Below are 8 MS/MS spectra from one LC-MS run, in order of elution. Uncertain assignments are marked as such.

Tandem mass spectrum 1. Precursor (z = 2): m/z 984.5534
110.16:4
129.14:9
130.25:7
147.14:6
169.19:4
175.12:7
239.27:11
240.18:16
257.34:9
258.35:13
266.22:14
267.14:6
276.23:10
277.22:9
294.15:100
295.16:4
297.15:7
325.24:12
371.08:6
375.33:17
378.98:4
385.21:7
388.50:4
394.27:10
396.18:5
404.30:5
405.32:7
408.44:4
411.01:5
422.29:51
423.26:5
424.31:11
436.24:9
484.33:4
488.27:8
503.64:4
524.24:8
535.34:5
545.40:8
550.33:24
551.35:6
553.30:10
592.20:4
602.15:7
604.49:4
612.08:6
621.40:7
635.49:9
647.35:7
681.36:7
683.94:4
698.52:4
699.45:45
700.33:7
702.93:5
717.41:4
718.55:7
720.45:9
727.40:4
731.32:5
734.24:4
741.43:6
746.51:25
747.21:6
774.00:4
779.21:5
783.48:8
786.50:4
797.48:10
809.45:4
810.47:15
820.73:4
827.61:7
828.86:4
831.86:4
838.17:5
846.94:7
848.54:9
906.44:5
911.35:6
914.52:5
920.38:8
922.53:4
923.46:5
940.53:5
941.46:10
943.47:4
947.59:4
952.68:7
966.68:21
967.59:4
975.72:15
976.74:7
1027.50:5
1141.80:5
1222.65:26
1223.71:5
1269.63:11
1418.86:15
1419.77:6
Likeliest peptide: not identified

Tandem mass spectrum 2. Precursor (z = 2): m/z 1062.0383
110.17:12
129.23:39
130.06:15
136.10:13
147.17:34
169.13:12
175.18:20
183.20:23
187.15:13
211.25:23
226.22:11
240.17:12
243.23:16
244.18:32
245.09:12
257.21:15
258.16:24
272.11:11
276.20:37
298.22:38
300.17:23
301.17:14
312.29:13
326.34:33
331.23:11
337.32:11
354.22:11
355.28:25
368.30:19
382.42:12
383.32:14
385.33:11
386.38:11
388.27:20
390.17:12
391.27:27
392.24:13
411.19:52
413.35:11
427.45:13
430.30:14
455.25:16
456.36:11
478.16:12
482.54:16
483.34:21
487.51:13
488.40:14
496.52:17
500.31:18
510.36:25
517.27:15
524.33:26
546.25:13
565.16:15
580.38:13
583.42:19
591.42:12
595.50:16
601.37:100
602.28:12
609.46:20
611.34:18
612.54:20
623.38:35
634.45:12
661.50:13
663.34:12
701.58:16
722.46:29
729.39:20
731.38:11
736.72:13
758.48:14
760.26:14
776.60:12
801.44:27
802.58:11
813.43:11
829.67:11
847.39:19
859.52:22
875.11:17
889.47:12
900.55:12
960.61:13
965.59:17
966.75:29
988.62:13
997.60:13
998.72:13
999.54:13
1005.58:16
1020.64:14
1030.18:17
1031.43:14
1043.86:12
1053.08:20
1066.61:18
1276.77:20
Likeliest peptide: LPAELVVHEN(+0.98)QYQPLDEK
Conf.: likely
Alternatives: LPAELVVHENQ(+0.98)YQPLDEK (unlikely); LPAELVVHENQYQ(+0.98)PLDEK (unlikely)
Assignments, assuming the first:
110.17 → imm H
129.23 → y1-H2O
136.10 → imm Y
147.17 → y1
183.20 → a2
211.25 → b2
258.16 → y2-H2O
276.20 → y2
383.32 → a4
391.27 → y3
411.19 → b4
524.33 → b5
595.50 → a6
601.37 → y5
602.28 → y5 13C
623.38 → b6
701.58 → y11++
722.46 → b7
729.39 → y6
859.52 → b8
988.62 → b9
1005.58 → y17++
1020.64 → y8
1053.08 → parent-H2O++

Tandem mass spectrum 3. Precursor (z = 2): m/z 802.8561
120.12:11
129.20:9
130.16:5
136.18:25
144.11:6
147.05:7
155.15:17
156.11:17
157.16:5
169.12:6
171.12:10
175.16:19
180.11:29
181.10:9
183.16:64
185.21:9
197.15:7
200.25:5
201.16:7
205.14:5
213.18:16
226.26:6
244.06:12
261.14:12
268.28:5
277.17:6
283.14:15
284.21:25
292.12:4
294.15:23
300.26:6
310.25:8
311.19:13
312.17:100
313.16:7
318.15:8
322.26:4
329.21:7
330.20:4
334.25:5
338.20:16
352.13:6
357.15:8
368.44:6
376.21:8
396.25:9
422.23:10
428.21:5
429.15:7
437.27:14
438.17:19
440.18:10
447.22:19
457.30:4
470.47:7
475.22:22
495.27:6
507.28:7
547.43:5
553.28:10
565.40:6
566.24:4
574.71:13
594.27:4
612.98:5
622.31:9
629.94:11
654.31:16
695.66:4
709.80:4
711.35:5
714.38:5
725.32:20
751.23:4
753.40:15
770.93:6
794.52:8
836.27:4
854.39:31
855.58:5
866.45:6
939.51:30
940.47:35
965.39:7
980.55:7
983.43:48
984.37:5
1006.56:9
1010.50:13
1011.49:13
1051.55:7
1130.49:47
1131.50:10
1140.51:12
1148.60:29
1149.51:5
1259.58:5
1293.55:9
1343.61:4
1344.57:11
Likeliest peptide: (+26.02)-VGEYFEEC(+57.02)QVYR
Conf.: likely
Assignments:
120.12 → imm F
136.18 → imm Y
155.15 → a2
175.16 → y1
183.16 → b2
284.21 → a3
294.15 → b3-H2O
312.17 → b3
338.20 → y2
437.27 → y3
447.22 → a4
457.30 → b4-H2O
475.22 → b4
565.40 → y4
594.27 → a5
622.31 → b5
725.32 → y5
751.23 → b6
854.39 → y6
855.58 → y6 13C
965.39 → y7-H2O
983.43 → y7
984.37 → y7 13C
1130.49 → y8
1131.50 → y8 13C
1140.51 → a9
1293.55 → y9

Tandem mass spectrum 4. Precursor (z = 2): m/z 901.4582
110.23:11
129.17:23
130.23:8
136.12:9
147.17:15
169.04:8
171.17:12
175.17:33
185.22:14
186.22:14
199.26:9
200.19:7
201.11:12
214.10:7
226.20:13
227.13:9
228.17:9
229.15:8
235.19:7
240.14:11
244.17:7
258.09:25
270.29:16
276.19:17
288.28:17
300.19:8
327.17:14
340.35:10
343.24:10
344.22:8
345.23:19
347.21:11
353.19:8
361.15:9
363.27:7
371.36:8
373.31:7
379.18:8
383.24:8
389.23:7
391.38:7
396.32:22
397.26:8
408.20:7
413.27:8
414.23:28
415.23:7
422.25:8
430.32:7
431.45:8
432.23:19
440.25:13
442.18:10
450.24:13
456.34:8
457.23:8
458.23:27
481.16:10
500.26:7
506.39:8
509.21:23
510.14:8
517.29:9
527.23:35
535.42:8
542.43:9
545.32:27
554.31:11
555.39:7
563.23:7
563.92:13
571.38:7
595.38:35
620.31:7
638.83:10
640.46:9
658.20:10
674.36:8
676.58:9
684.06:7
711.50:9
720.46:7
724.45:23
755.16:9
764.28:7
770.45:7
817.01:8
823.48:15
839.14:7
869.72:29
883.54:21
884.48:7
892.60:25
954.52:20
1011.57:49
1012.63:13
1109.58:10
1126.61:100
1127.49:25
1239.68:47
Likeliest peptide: SSTSSLLN(+0.98)GMVEHGLLR
Conf.: confident
Assignments:
110.23 → imm H
147.17 → a2
175.17 → y1
258.09 → b3-H2O
270.29 → y2-H2O
276.19 → b3
288.28 → y2
345.23 → b4-H2O
363.27 → b4
383.24 → y3-H2O
422.25 → a5
432.23 → b5-H2O
440.25 → y4-H2O
450.24 → b5
458.23 → y4
506.39 → y9++
535.42 → a6
545.32 → b6-H2O
563.23 → b6
563.92 → y10++
595.38 → y5
620.31 → y11++
720.46 → y13++
724.45 → y6
823.48 → y7
892.60 → parent-H2O++
954.52 → y8
1011.57 → y9
1012.63 → y9 13C
1109.58 → y10-NH3
1126.61 → y10
1127.49 → y10 13C
1239.68 → y11

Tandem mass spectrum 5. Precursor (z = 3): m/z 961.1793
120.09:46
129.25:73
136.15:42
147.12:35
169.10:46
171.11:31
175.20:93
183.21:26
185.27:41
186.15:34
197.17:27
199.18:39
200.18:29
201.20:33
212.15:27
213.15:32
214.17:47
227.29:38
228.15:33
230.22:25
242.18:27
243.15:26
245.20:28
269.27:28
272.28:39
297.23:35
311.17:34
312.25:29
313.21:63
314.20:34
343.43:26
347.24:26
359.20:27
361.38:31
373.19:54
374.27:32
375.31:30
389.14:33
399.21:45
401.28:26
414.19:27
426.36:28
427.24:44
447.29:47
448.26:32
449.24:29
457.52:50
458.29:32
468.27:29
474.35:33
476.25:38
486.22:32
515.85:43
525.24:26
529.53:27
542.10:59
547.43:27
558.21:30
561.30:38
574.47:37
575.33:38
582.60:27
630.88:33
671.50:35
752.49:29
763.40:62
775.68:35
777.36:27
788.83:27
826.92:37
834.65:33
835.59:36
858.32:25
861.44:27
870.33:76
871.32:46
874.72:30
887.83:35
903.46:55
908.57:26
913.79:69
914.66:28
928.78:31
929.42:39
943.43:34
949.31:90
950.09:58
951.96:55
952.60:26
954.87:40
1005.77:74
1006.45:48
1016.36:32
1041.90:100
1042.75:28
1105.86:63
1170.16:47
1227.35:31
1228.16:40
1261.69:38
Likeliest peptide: KANIDEQALASAPVIISEDREAQLAAR selected as M+2
Conf.: probable
Assignments:
175.20 → y1
214.17 → b4++
427.24 → b4
525.24 → b5-NH3
542.10 → b5
558.21 → y5
752.49 → b15-H2O++
834.65 → y15++
870.33 → b8 or y16++
913.79 → y17++
949.31 → y18++
1005.77 → y19++
1227.35 → y23++

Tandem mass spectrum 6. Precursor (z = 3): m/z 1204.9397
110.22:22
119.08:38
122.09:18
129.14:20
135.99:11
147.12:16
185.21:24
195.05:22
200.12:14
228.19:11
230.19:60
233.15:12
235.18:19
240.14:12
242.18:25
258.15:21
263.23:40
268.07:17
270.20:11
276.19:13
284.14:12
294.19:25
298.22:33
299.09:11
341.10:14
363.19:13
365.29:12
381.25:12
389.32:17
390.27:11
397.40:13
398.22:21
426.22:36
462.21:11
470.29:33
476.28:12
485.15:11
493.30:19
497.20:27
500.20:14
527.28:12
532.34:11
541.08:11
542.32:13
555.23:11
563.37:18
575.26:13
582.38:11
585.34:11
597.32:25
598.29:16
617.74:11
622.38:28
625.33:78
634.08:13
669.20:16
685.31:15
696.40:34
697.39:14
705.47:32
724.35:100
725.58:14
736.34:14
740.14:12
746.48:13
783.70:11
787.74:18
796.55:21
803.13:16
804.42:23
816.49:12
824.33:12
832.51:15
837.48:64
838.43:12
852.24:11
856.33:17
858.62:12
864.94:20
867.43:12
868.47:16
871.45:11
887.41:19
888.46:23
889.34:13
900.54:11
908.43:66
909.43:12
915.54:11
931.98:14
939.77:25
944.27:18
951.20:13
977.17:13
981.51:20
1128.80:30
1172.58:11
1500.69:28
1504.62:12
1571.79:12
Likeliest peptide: TQPAEGDKAAQLFIQITAHSPASQNSANIEQAFK selected as M+1
Conf.: confident
Assignments:
110.22 → imm H
129.14 → y1-H2O
147.12 → y1
230.19 → b2
276.19 → y2-H2O
294.19 → y2
365.29 → y3
381.25 → b4-NH3
398.22 → b4
476.28 → y4-NH3 or b10-H2O++
493.30 → y4
527.28 → b5
622.38 → y5
625.33 → y11++
796.55 → y15++
832.51 → y7-NH3
900.54 → y17++
951.20 → y18++
1504.62 → y14

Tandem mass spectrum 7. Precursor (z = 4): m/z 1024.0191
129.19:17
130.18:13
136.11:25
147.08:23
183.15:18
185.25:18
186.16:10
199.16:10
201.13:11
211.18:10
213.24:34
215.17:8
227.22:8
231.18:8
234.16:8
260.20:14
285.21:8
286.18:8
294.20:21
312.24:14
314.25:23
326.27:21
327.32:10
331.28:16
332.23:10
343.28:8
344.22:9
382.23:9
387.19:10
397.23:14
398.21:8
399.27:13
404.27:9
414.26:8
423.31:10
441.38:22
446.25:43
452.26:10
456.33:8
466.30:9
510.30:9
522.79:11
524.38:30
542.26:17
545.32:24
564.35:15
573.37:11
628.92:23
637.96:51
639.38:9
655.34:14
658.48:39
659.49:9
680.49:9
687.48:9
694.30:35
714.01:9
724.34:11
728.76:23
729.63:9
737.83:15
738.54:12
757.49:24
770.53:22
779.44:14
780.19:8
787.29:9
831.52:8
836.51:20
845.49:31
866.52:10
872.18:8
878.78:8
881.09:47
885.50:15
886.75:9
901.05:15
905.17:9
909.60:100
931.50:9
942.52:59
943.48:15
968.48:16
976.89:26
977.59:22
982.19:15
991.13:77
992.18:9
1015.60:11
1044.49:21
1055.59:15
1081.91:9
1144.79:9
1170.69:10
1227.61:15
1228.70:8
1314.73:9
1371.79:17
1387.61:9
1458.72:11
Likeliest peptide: unknown

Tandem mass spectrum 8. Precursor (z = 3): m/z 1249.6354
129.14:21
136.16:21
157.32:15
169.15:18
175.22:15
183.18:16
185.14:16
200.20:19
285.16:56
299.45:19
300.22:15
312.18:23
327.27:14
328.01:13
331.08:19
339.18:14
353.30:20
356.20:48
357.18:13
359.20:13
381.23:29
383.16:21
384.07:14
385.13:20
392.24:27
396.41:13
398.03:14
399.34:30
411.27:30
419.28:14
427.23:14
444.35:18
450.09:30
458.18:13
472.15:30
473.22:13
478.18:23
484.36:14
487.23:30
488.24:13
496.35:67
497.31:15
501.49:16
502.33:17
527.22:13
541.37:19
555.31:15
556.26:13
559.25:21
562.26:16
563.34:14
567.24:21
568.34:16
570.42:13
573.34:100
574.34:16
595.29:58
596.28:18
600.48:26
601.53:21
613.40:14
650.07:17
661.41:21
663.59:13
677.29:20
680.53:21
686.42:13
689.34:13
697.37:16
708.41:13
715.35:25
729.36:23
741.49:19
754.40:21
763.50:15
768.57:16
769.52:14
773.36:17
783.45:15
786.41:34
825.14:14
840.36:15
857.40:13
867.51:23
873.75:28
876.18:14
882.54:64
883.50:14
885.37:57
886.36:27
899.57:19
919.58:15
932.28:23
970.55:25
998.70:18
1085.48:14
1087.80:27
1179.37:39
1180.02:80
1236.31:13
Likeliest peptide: GVQAMLDAVIDYLPSPVDVPAINGILDD(-18.01)GKDTPAER
Conf.: likely
Alternatives: GVQAMLDAVIDYLPSPVDVPAINGILDDGKD(-18.01)TPAER (unlikely); GVQAMLDAVIDYLPSPVDVPAINGILD(-18.01)DGKDTPAER (unlikely)
Assignments, assuming the first:
129.14 → a2
136.16 → imm Y
175.22 → y1
285.16 → b3
339.18 → b4-NH3
356.20 → b4
472.15 → y4
487.23 → b5
488.24 → b5 13C
555.31 → y5-H2O
573.34 → y5
574.34 → y5 13C
697.37 → b7-H2O
715.35 → b7
786.41 → b8
882.54 → y17++
885.37 → b9
886.36 → b9 13C
932.28 → y18++
970.55 → y9 or a10
1085.48 → y10
1087.80 → y21++ or y31+++
1180.02 → y23++
1236.31 → y24++

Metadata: The study asks whether mass spectrometry can characterise the proteome of the giant Salmonella phage SPN3US during liquid infection of Salmonella Typhimurium. Cultures were infected with phage or mock-infected with buffer and sampled at several time points after infection. Whole-cell proteins were separated by SDS-PAGE and each lane was cut into slices for LC-MS/MS. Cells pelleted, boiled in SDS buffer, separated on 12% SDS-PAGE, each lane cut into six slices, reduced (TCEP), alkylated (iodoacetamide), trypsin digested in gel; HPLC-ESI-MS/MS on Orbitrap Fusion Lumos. Recorded for this sample: organism: Salmonella enterica serovar Typhimurium; material: cells; medium: M9CA medium with glucose. Protein digestion was performed with trypsin. For these measurements the instrument was Orbitrap Fusion Lumos. The fragment scans are low resolution (about ±0.5 m/z).